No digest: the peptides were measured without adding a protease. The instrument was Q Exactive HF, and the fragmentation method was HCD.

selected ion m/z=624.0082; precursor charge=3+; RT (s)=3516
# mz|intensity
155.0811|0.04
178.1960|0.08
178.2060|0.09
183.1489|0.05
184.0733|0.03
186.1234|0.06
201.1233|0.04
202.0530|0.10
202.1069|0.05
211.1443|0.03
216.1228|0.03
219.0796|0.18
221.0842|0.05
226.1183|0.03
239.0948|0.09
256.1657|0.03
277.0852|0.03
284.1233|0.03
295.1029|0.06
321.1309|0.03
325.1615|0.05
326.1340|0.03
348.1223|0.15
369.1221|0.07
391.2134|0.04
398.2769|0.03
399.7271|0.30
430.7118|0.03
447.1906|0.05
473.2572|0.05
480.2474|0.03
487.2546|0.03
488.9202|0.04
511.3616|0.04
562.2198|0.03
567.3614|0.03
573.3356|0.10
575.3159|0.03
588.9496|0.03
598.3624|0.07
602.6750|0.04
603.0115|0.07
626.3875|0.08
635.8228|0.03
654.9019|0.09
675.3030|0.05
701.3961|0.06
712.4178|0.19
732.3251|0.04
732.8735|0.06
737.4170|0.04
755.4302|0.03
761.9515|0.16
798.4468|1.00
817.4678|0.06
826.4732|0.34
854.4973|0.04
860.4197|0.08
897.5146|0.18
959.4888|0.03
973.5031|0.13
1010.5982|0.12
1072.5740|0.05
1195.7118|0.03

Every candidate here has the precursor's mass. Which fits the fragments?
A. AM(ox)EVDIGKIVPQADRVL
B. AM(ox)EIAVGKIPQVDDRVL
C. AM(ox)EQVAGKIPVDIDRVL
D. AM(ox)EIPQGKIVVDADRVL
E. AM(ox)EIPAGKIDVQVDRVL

A, peptide AM(ox)EVDIGKIVPQADRVL. The matched b and y ions number 23 for A, 4 for B, 4 for C, 5 for D and 4 for E.

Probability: 0.99
Assignments:
155.0811	b2-CH4SO
186.1234	int GK
219.0796	b2
226.1183	int PQ
277.0852	int M(ox)E
284.1233	b3-CH4SO
348.1223	b3
391.2134	y7-NH3 2+
398.2769	int GKIV
399.7271	y7 2+
430.7118	b8 2+
447.1906	b4
487.2546	b9 2+
562.2198	b5
573.3356	y5
598.3624	y11 2+
602.6750	p-CH4SO 3+
603.0115	p-CH4SO 3+ iso1
654.9019	y12 2+
675.3030	b6
701.3961	y6
712.4178	y13 2+
732.3251	b7
761.9515	y14 2+
798.4468	y7
817.4678	y15-H2O 2+
826.4732	y15 2+
860.4197	b8
897.5146	y8
973.5031	b9
1010.5982	y9
1072.5740	b10
1195.7118	y11